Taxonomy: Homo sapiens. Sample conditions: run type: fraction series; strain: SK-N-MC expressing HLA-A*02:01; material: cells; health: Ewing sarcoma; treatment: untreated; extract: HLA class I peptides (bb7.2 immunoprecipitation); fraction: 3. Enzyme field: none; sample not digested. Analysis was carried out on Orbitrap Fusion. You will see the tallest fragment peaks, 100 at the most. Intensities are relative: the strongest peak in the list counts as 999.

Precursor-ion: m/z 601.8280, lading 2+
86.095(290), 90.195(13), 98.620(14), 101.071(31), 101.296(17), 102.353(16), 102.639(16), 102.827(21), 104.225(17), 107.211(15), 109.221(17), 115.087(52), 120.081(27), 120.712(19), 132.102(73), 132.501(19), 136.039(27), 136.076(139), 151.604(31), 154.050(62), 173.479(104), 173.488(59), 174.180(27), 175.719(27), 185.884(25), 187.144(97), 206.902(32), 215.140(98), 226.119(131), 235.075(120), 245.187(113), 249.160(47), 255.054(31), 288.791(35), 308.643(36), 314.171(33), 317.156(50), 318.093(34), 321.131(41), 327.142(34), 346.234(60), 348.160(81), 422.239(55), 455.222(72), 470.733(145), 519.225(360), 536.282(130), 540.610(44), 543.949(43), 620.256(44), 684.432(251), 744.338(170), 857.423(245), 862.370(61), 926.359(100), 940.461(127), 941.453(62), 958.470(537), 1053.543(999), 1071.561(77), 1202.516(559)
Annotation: 132.102 = y1, 245.187 = y2, 346.234 = y3, 684.432 = y6, 235.075 = b2, 348.160 = b3, 519.225 = b5, 744.338 = b7, 857.423 = b8, 958.470 = b9, 1071.561 = b10, 940.461 = b9-18, 1053.543 = b10-18, 187.144 = IT-28 internal, 215.140 = IT internal, 226.119 = PQ internal, 86.095 = Imm-L/I, 101.071 = Imm-Q
Peptide matches:
  SM(+15.99)LGNPQITLL 99%
Modifications: oxidation on M2; Formula: C52H91N13O17S; Matched intensity: 61%; Bond coverage: 7 of 10; Protein: Cholesterol transporter ABCA5 (ABCA5, Q8WWZ7); Organism: Homo sapiens; Neutral mass: 1201.641 Da